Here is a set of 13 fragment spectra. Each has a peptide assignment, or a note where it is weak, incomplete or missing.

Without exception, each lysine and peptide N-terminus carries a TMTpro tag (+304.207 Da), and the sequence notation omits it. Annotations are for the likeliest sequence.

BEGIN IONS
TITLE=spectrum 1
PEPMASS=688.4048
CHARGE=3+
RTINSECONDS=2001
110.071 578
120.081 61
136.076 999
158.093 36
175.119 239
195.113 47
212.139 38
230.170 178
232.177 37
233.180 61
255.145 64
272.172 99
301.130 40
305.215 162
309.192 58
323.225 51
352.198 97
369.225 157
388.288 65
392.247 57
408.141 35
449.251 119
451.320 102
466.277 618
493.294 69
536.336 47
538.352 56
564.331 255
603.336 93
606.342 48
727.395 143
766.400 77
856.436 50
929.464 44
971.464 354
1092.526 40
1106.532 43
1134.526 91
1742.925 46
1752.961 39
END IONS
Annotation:
mz,ion
451.320,y1
538.352,y2
606.342,b3
305.215,whole tag
Sequences that fit:
1. TAEMNEKLSK, probability 0.90
Elemental formula: C71[13C]21H158N16[15N]6O27S
Calculated monoisotopic mass: 2062.1914 Da
Intensity explained: 7%
Backbone bonds with an ion: 3 of 9

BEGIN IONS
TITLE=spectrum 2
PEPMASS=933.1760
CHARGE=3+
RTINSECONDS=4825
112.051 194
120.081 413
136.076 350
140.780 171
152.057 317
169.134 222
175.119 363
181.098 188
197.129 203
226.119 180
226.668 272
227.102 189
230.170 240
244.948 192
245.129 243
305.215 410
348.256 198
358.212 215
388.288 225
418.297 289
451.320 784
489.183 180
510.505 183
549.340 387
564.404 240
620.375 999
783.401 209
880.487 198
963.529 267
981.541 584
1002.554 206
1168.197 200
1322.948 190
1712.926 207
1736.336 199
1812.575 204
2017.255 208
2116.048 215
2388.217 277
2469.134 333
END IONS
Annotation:
mz,ion
451.320,y1
564.404,y2
418.297,b1
549.340,b2
620.375,b3
880.487,b5
981.541,b6
963.529,b6-H2O
358.212,int(PFL)
120.081,imm. F
136.076,imm. Y
305.215,whole tag
Sequences that fit:
1. LMAPYTPFLTELM(ox)YQNLK, probability 0.90
Elemental formula: C118[13C]14H207N23[15N]4O34S2
Calculated monoisotopic mass: 2796.5091 Da
Intensity explained: 45%
Backbone bonds with an ion: 7 of 17

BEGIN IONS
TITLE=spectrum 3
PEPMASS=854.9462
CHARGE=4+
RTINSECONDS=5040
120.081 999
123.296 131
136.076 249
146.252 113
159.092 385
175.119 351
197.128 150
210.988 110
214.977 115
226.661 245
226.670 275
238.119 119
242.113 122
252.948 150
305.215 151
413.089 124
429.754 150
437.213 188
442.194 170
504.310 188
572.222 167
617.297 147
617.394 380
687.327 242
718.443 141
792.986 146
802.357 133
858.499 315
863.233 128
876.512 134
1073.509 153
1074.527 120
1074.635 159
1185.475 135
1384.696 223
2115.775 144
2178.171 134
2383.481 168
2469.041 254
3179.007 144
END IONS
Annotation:
mz,ion
175.119,y1
687.327,y5
802.357,y6
1073.509,y9
1384.696,y12
504.310,b2
617.394,b3
718.443,b4
876.512,b6
858.499,b6-H2O
197.128,int(PV)
442.194,int(PGTGE)
120.081,imm. F
136.076,imm. Y
305.215,whole tag
Sequences that fit:
1. QALTASFASLPVPGTGETPTLGTLDFYMAR, probability 0.90
Elemental formula: C148[13C]7H243N35[15N]2O47S
Calculated monoisotopic mass: 3415.7658 Da
Intensity explained: 49%
Backbone bonds with an ion: 9 of 29

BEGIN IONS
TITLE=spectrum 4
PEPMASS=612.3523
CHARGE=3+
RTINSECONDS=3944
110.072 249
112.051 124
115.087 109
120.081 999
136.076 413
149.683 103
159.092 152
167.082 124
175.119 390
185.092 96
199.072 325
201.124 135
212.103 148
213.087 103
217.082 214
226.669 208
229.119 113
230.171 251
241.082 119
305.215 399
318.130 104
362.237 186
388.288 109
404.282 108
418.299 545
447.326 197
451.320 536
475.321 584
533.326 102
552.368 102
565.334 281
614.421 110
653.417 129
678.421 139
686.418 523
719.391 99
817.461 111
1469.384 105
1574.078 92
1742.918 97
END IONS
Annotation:
mz,ion
451.320,y1
552.368,y2
653.417,y3
418.299,b1
565.334,b2
678.421,b3
614.421,b3-CH4SO
120.081,imm. F
305.215,whole tag
Sequences that fit:
1. IM(ox)LLDEFTTK, probability 0.99
Elemental formula: C71[13C]14H141N13[15N]4O24S
Calculated monoisotopic mass: 1834.0407 Da
Intensity explained: 36%
Backbone bonds with an ion: 6 of 9

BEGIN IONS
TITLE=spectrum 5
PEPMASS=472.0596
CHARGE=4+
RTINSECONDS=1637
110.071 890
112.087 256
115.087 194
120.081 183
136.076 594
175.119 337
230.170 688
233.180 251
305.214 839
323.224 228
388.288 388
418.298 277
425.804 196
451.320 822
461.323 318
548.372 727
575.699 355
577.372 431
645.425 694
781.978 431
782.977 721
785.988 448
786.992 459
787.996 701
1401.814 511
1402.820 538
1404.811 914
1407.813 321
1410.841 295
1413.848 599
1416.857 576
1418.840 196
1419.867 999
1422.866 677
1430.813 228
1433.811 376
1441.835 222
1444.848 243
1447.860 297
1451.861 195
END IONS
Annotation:
mz,ion
451.320,y1
548.372,y2
645.425,y3
425.804,b2^2
461.323,b3^2
112.087,imm. R-NH3
136.076,imm. Y
305.214,whole tag
Sequences that fit:
1. KLAYRPPK, probability 0.98
Elemental formula: C70[13C]21H152N16[15N]6O19
Calculated monoisotopic mass: 1884.2131 Da
Intensity explained: 24%
Backbone bonds with an ion: 5 of 7

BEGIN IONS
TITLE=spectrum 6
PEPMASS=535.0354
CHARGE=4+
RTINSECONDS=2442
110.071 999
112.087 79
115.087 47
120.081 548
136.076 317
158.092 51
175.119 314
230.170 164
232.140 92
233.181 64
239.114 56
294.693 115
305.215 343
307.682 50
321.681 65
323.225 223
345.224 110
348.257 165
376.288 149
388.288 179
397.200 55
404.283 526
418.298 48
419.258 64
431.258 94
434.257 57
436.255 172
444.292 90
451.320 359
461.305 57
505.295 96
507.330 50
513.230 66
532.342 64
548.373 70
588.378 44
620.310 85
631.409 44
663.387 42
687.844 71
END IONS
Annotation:
mz,ion
451.320,y1
588.378,y2
294.693,y2^2
436.255,b1
620.310,b9^2
110.071,imm. H
112.087,imm. R-NH3
120.081,imm. F
136.076,imm. Y
305.215,whole tag
Sequences that fit:
1. MGFRDEAAGYFHK, probability 0.90
Elemental formula: C85[13C]14H147N21[15N]4O25S
Calculated monoisotopic mass: 2136.1072 Da
Intensity explained: 49%
Backbone bonds with an ion: 4 of 12

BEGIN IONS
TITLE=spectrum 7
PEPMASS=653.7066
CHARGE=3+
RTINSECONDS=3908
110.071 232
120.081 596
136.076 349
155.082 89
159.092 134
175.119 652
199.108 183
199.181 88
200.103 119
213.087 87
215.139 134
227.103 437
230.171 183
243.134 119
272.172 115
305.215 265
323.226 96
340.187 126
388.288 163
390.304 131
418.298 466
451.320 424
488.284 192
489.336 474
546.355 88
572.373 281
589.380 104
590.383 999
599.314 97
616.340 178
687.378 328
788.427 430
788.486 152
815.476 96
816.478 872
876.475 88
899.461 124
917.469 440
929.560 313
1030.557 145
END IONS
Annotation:
mz,ion
175.119,y1
488.284,y4
616.340,y5
687.378,y6
788.427,y7
917.469,y8
1030.557,y9
418.298,b1
489.336,b2
590.383,b3
816.478,b5
929.560,b6
599.314,y5-NH3
899.461,y8-H2O
572.373,b3-H2O
390.304,a1
788.486,a5
199.108,int(TP)
200.103,int(AQ)
215.139,int(EL-CO)
227.103,int(PE)
243.134,int(EL)
340.187,int(PEL)
305.215,whole tag
Sequences that fit:
1. LATPELLETAQALER, probability 0.99
Elemental formula: C80[13C]7H148N20[15N]2O28
Calculated monoisotopic mass: 1958.1009 Da
Intensity explained: 72%
Backbone bonds with an ion: 11 of 14

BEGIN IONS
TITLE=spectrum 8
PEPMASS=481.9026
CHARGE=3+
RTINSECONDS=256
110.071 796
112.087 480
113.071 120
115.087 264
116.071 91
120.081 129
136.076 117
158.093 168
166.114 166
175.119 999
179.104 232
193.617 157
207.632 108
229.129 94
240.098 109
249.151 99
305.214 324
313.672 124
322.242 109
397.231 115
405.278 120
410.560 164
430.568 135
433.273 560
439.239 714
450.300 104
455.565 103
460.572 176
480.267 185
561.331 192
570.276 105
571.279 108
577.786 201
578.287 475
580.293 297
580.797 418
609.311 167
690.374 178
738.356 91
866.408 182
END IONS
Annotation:
mz,ion
175.119,y1
166.114,y2^2
433.273,b1
561.331,b2
690.374,b3
158.093,y1-NH3
405.278,a1
460.572,prec-CH4SO^3
112.087,imm. R-NH3
305.214,whole tag
Sequences that fit:
1. QQEEM(ox)M(ox)RR, probability 0.98
Elemental formula: C50[13C]7H99N17[15N]2O20S2
Calculated monoisotopic mass: 1442.6931 Da
Intensity explained: 36%
Backbone bonds with an ion: 5 of 7

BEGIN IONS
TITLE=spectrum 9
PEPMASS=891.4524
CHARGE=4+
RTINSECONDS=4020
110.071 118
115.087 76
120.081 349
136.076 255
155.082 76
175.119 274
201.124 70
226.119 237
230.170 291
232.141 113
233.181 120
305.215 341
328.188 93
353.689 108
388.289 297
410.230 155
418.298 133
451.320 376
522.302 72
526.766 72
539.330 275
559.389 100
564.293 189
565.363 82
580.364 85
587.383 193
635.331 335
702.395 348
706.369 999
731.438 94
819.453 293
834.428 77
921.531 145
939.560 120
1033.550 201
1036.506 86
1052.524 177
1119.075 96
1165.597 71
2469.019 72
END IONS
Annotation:
mz,ion
175.119,y1
232.141,y2
539.330,y5
702.395,y6
564.293,b3
635.331,b4
706.369,b5
819.453,b6
1033.550,b8
522.302,y5-NH3
155.082,int(PG)
328.188,int(IVD)
587.383,int(PGK)
120.081,imm. F
136.076,imm. Y
305.215,whole tag
Sequences that fit:
1. SGDAAIVDMVPGKPM(ox)CVESFSDYPPLGR, probability 0.55
2. SGDAAIVDM(ox)VPGKPMCVESFSDYPPLGR, probability 0.35

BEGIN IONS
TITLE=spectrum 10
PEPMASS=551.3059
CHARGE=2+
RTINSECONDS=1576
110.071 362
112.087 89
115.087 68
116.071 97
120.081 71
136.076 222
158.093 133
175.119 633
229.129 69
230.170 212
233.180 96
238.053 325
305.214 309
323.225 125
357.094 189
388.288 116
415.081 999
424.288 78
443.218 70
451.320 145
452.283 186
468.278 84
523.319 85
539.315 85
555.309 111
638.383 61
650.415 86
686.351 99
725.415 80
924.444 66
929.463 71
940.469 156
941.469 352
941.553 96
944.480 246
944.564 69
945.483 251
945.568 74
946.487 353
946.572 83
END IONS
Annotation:
mz,ion
175.119,y1
468.278,b1
539.315,b2
638.383,b3
725.415,b4
158.093,y1-NH3
229.129,y2-NH3
112.087,imm. R-NH3
136.076,imm. Y
305.214,whole tag
Sequences that fit:
1. YAVSMAR, probability 0.99
Elemental formula: C42[13C]7H81N11[15N]2O13S
Calculated monoisotopic mass: 1100.5973 Da
Intensity explained: 25%
Backbone bonds with an ion: 5 of 6

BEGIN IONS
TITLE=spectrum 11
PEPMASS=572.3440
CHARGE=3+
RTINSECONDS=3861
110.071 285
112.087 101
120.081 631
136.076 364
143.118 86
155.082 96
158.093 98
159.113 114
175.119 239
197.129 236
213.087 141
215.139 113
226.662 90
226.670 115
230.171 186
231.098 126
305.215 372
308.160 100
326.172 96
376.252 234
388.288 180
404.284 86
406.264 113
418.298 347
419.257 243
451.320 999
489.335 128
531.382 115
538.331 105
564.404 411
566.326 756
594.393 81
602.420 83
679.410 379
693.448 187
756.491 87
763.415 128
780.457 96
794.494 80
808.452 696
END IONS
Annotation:
mz,ion
451.320,y1
564.404,y2
693.448,y3
794.494,y4
419.257,b1
566.326,b2
679.410,b3
808.452,b4
538.331,a2
780.457,a4
197.129,int(LT-H2O)
213.087,int(TE-H2O)
215.139,int(LT)
231.098,int(TE)
120.081,imm. F
305.215,whole tag
Sequences that fit:
1. NFLELTELK, probability 0.99
Elemental formula: C67[13C]14H133N13[15N]4O22
Calculated monoisotopic mass: 1714.0162 Da
Intensity explained: 61%
Backbone bonds with an ion: 8 of 8

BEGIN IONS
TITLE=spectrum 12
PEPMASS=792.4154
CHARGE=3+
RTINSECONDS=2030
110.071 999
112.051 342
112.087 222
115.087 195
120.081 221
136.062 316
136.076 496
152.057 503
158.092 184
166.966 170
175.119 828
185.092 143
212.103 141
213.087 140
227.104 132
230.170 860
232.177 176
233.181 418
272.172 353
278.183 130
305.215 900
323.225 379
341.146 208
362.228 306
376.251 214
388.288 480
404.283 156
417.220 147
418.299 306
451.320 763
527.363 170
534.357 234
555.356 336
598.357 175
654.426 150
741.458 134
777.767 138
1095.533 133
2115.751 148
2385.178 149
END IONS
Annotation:
mz,ion
451.320,y1
598.357,y2
418.299,b1
555.356,b2
278.183,b2^2
654.426,b3
741.458,b4
534.357,y2-CH4SO
362.228,b4-H2O^2
527.363,a2
110.071,imm. H
136.076,imm. Y
305.215,whole tag
Sequences that fit:
1. IHVSYQETQQMQM(ox)K, probability 0.85
Elemental formula: C90[13C]14H169N23[15N]4O31S2
Calculated monoisotopic mass: 2374.2270 Da
Intensity explained: 40%
Backbone bonds with an ion: 6 of 13

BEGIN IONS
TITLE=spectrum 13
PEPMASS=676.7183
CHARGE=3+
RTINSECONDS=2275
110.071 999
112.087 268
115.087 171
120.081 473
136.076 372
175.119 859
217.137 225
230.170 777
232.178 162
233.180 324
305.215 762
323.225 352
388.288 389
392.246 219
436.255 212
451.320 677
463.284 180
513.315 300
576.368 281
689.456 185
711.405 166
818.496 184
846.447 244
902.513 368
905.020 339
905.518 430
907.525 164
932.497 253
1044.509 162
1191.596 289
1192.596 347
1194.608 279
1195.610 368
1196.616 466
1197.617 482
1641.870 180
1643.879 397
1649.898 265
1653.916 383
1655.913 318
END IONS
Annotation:
mz,ion
451.320,y1
711.405,y3
907.525,y5
392.246,b1
463.284,b2
576.368,b3
689.456,b4
818.496,b5
112.087,imm. R-NH3
305.215,whole tag
Sequences that fit:
1. SALLERM(ox)PVMEK, probability 0.90
Elemental formula: C76[13C]14H156N18[15N]4O25S2
Calculated monoisotopic mass: 2027.1404 Da
Intensity explained: 22%
Backbone bonds with an ion: 8 of 11

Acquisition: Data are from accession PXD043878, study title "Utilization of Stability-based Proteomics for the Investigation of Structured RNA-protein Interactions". This sample is of Homo sapiens origin. Sample conditions: strain: LNCaP; material: nuclear lysate. Protease: trypsin. Acquisition: HCD on Orbitrap Exploris 480.